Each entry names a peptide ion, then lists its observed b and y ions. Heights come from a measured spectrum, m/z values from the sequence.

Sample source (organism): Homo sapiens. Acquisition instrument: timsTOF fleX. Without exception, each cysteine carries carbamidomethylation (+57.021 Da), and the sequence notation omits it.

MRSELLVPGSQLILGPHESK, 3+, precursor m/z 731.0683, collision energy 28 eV
730.392   56% <b6>,
731.407   76% <y14^2>,
767.405   68% <y7>,
880.489   41% <y8>,
952.528   100% <y18^2>,
993.573   75% <y9>

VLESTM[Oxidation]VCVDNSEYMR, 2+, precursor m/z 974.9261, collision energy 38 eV
342.202   72% <b3>,
469.223   100% <y3>,
677.317   69% <b6>,
685.297   71% <y5>,
776.386   49% <b7>,
799.340   13% <y6>,
914.367   32% <y7>,
1035.485   51% <b9>,
1150.512   88% <b10>,
1173.466   78% <y9>,
1272.535   28% <y10>

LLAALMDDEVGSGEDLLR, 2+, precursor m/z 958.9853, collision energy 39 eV
401.287   48% <y3>,
482.334   41% <b5>,
613.374   37% <b6>,
645.357   19% <y5>,
702.378   50% <y6>,
728.401   40% <b7>,
789.410   69% <y7>,
843.428   25% <b8>,
846.432   100% <y8>,
945.500   30% <y9>,
972.471   33% <b9>,
1071.539   23% <b10>,
1189.570   24% <y11>,
1215.593   63% <b12>,
1548.721   9% <y14>